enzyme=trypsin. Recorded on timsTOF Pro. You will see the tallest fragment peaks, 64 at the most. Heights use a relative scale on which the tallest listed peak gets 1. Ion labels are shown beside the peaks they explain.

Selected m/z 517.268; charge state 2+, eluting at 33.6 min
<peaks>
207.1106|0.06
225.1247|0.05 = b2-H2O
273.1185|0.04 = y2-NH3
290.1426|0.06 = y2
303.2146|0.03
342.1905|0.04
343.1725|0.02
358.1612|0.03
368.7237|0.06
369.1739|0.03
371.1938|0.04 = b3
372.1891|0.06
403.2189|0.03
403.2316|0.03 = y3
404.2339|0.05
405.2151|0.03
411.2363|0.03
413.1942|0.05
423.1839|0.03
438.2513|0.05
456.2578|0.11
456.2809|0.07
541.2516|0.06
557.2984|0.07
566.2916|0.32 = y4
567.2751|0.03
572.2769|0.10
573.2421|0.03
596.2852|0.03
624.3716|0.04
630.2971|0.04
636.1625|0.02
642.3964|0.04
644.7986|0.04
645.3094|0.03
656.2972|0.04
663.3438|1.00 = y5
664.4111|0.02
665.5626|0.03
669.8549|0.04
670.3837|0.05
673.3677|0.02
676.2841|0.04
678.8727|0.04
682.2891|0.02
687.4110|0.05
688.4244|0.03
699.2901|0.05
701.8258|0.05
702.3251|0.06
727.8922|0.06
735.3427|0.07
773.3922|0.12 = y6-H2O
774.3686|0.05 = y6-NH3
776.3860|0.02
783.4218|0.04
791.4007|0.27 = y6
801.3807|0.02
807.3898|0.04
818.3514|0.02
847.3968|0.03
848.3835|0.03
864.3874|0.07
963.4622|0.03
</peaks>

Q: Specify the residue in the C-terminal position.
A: The residue is arginine (R).

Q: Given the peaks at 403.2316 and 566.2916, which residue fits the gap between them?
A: The gap equals 163.0600 and corresponds to tyrosine (Y), which has a residue mass of 163.0633.

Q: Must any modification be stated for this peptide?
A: None.

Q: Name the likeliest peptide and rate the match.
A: EIQPYLDR
Estimated confidence: 0.99
Competing matches: -

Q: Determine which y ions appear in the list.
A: y2, y3, y4, y5 and y6.